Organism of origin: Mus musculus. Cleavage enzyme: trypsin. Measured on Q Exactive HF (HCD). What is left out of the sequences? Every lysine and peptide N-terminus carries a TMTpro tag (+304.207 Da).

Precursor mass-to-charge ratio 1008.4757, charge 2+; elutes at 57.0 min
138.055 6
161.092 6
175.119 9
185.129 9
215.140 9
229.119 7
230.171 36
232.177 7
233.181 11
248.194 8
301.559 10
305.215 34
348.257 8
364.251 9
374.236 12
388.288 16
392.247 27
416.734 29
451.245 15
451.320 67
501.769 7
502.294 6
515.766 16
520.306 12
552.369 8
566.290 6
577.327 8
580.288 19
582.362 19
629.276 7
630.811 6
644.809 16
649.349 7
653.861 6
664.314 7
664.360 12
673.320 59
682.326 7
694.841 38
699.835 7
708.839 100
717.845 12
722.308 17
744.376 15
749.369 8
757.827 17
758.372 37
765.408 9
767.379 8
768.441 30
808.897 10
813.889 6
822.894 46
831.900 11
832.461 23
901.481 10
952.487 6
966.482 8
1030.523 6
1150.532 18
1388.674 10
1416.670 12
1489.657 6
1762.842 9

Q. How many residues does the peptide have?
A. Number of residues: 12.

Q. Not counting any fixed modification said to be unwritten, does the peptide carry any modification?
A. Yes, it bears phosphorylation on S8.

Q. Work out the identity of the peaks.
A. {"y1": 451.32, "y2": 582.36, "y3": 768.44, "b1": 392.25, "b2": 520.31, "b3": 577.33, "b4": 664.36, "b5": 765.41, "b7": 966.48, "y5-H3PO4": 952.49, "y10-H3PO4^2": 699.84, "b2-H2O": 502.29, "b9-H3PO4": 1150.53, "a1": 364.25, "intact tag": 305.22}

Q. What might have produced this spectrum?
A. {"SQGSTSNS(+79.97)DWMK": 0.95}

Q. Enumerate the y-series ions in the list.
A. y1, y2 and y3.

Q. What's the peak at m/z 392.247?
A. That's b1 at m/z 392.247, in other words the first residue (S), charge 1+.